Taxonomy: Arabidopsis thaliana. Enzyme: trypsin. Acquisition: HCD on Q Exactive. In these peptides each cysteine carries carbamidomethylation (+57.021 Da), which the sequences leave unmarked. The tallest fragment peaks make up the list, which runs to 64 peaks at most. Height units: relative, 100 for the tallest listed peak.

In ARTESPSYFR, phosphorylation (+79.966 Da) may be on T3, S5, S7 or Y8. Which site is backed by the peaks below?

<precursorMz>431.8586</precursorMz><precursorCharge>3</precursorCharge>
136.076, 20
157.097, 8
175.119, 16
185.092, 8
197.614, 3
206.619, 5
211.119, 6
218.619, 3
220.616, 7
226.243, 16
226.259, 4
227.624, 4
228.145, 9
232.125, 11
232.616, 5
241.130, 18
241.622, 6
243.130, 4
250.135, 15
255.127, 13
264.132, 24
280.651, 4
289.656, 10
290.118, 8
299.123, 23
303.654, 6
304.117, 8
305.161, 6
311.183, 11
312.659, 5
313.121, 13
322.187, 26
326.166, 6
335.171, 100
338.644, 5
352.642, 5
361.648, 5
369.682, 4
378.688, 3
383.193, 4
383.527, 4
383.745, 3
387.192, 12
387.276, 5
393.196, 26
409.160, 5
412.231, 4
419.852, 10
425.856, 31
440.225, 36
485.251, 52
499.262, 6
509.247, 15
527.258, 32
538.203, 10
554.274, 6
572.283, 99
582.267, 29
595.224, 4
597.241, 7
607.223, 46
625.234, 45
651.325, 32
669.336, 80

A fit to y6^2 at 378.688, b3 at 409.160 and b4 at 538.203 is obtained with T3 and not with S5. T3 accounts for y5^2 at 335.171, y4 at 572.283 and y5 at 669.336, which S7 cannot do. y5^2 at 335.171, y4 at 572.283 and y5 at 669.336 will fit T3 but will not fit Y8. The modified residue is T3: ART(ph)ESPSYFR.

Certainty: confident, 99%
Annotation: 335.171 = y5^2, 572.283 = y4, 669.336 = y5, 485.251 = y3, 607.223 = b5-18, 625.234 = b5, 440.225 = b4-98, 527.258 = b5-98, 651.325 = y5-18, 425.856 = precursor-18^3, 322.187 = y2, 264.132 = b5-98^2, 136.076 = Imm-Y, 175.119 = y1, 313.121 = b5^2, 311.183 = b3-98, 538.203 = b4, 228.145 = b2, 157.097 = SP-28 internal, 185.092 = SP internal, 304.117 = b5-18^2, 597.241 = a5, 220.616 = b4-98^2, 554.274 = y4-18, 305.161 = y2-17, 326.166 = y5-18^2, 211.119 = b2-17, 361.648 = b6^2, 312.659 = b6-98^2, 409.160 = b3, 352.642 = b6-18^2, 369.682 = y6-18^2, 243.130 = y3^2, 378.688 = y6^2